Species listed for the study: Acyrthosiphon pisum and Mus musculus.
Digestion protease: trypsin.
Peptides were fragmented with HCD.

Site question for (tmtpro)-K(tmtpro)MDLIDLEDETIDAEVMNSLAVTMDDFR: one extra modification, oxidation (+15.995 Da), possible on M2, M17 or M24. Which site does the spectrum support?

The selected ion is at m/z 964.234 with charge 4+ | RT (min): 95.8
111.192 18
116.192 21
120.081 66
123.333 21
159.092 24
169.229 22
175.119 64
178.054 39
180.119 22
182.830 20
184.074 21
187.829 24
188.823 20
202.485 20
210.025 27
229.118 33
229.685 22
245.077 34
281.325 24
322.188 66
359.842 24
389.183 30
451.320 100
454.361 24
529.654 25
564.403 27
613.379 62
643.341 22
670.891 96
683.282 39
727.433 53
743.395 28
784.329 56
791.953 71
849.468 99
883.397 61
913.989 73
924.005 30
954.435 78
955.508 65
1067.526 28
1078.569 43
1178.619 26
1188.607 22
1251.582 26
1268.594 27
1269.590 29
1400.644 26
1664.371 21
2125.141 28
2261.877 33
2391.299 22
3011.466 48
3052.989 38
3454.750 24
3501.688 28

The site is M2, that is, (tmtpro)-K(tmtpro)M(ox)DLIDLEDETIDAEVMNSLAVTMDDFR. Supporting ion data: b6++ at 670.891, b9++ at 849.468 and b10++ at 913.989. Fit: M2, not M17. Ion evidence (b6++ at 670.891, b9++ at 849.468 and y8 at 954.435) fits M2, not M24.

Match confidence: secure, 99%
Fragment ions:
| m/z | ion |
|---|---|
| 120.081 | imm(F) |
| 175.119 | y1 |
| 229.118 | int(DL) |
| 245.077 | int(ED) |
| 322.188 | y2 |
| 613.379 | b5++ |
| 670.891 | b6++ |
| 683.282 | y5 |
| 727.433 | b7++ |
| 784.329 | y6 |
| 791.953 | b8++ |
| 849.468 | b9++ |
| 883.397 | y7 |
| 913.989 | b10++ |
| 954.435 | y8 |
| 955.508 | b11-H2O++ |
| 1067.526 | y9 |
| 1078.569 | b13++ |
| 1178.619 | b15++ |
| 1268.594 | y11 |
| 1269.590 | y11 M+1 |